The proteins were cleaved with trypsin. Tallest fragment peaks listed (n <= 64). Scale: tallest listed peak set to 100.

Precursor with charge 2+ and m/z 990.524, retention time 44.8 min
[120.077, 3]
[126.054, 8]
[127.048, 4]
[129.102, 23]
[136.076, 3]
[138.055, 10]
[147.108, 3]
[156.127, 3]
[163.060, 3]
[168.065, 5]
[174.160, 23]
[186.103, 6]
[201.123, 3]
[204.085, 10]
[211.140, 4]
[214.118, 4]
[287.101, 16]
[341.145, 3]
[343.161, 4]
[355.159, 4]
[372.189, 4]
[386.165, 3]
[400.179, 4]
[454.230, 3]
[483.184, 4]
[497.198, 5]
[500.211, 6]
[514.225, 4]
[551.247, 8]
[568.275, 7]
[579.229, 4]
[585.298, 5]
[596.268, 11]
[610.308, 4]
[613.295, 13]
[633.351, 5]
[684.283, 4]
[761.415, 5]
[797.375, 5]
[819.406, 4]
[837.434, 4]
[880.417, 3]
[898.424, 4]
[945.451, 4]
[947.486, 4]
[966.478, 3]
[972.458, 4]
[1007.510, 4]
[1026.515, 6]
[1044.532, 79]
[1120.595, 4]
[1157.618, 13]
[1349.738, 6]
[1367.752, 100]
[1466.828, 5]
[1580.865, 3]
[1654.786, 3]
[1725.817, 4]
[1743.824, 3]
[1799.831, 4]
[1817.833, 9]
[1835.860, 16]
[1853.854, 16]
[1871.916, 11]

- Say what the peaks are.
  633.351 y(6), 761.415 y(7), 947.486 y(9), 1044.532 y(10), 1157.618 y(11), 1367.752 y(13), 1466.828 y(14), 1580.865 y(15), 287.101 b(3), 400.179 b(4), 514.225 b(5), 613.295 b(6), 129.102 y(1)-H2O, 1026.515 y(10)-H2O, 1349.738 y(13)-H2O, 497.198 b(5)-NH3, 596.268 b(6)-NH3, 372.189 a(4), 585.298 a(6), 214.118 internal NV, 343.161 internal NDI

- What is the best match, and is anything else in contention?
  GNDINVPLLPGEQSGQLTK
Reliability: confident, 99%

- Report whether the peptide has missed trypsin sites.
  Missed cleavages: none.

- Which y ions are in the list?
  y6, y7, y9, y10, y11, y13, y14 and y15.

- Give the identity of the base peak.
  The ion y(13) gives the peak at m/z 1367.752; it corresponds to the last 13 residues (PLLPGEQSGQLTK), charge 1+.

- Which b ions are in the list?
  b3, b4, b5 and b6.